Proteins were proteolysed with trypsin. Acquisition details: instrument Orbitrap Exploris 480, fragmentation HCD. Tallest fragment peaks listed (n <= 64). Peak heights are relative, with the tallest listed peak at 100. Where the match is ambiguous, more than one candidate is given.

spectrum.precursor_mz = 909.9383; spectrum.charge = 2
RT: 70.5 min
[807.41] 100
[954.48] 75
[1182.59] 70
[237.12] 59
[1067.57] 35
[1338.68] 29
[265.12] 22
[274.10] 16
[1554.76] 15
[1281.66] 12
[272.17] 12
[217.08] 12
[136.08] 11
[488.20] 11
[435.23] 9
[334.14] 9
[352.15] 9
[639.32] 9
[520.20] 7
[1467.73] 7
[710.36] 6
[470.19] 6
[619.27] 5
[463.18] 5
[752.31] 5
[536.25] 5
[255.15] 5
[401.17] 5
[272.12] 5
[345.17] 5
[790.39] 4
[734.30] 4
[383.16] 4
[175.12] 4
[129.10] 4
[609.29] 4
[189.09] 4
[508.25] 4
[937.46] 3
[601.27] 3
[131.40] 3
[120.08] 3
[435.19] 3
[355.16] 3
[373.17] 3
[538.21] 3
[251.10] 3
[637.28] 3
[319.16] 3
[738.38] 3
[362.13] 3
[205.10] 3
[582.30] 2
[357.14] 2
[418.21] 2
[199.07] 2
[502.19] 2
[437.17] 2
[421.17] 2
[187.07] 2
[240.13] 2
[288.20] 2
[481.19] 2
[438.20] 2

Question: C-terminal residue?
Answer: That is arginine (R).

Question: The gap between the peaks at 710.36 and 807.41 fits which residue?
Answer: The peaks are 97.05 apart, matching proline (P) with residue mass 97.05.

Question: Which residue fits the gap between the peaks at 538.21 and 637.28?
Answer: The two peaks differ by 99.07; this matches valine (V), residue mass 99.07.

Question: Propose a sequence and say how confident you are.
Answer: TYSEGVDIFPAGFYPR (99%)

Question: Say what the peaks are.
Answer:
- y7, 807.41
- y8, 954.48
- y10, 1182.59
- a2, 237.12
- y9, 1067.57
- y12, 1338.68
- b2, 265.12
- internal-SEG, 274.10
- y14, 1554.76
- y11, 1281.66
- y2, 272.17
- internal-SE, 217.08
- Imm-Y, 136.08
- y3, 435.23
- b3-H2O, 334.14
- b3, 352.15
- y5, 639.32
- b5-H2O, 520.20
- y13, 1467.73
- y6, 710.36
- b6-H2O, 619.27
- b4-H2O, 463.18
- b7, 752.31
- internal-PAGFY, 536.25
- y2-NH3, 255.15
- internal-EGVD, 401.17
- internal-GVD, 272.12
- y7-NH3, 790.39
- b7-H2O, 734.30
- y1, 175.12
- a6, 609.29
- internal-SE-CO, 189.09
- y8-NH3, 937.46
- Imm-F, 120.08
- internal-SEGV, 373.17
- b5, 538.21
- internal-YS, 251.10
- b6, 637.28
- internal-GF, 205.10
- y4, 582.30
- y3-NH3, 418.21
- internal-SE-H2O, 199.07
- internal-YSEG, 437.17
- internal-EG, 187.07
- b4, 481.19

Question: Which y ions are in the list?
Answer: y1, y2, y3, y4, y5, y6, y7, y8, y9, y10, y11, y12, y13 and y14.

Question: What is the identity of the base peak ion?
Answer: Identity of m/z 807.41: y7 - the last 7 residues (PAGFYPR), charge 1+.

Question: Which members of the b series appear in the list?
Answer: b2, b3, b4, b5, b6 and b7.

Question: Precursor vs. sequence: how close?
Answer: Compared with the calculated m/z (909.9385), the error amounts to -0.2 ppm.